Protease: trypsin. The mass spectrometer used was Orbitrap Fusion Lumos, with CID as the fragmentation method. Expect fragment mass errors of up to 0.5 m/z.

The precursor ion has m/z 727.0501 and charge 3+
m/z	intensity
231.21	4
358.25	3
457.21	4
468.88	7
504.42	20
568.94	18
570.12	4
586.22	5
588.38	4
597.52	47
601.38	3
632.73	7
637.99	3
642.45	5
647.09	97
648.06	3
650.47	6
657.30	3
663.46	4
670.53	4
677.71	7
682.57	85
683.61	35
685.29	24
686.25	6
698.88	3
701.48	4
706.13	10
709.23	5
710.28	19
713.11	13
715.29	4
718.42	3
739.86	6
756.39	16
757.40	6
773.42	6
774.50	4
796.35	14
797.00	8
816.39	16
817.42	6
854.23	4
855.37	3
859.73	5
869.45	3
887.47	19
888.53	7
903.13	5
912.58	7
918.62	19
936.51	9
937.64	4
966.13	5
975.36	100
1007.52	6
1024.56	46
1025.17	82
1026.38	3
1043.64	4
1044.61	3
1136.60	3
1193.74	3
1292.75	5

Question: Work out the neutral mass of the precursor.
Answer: By the relation M = (m/z − 1.00728) × 3, M is 2178.128 Da.

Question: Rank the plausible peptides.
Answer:
1) [TMT6plex]-ALIDMYAEGVADLDEIVL (secure, 99%)

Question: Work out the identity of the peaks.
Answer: {"y2+": 231.21, "b7++": 504.42, "b8++": 568.94, "b9++": 597.52, "b4+": 642.45, "b10++": 647.09, "b11++": 682.57, "y6+": 701.48, "b12++": 739.86, "b5-NH3+": 756.39, "b5-NH3+ iso1": 757.40, "b5+": 773.42, "b13++": 796.35, "y7+": 816.39, "y7+ iso1": 817.42, "y8-H2O+": 869.45, "y8+": 887.47, "y8+ iso1": 888.53, "b15++": 918.62, "b6+": 936.51, "b6+ iso1": 937.64, "b16++": 975.36, "b7+": 1007.52, "b17++": 1024.56, "y10+": 1043.64, "y10+ iso1": 1044.61, "b8+": 1136.60, "b9+": 1193.74, "b10+": 1292.75}

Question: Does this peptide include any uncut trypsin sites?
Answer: No.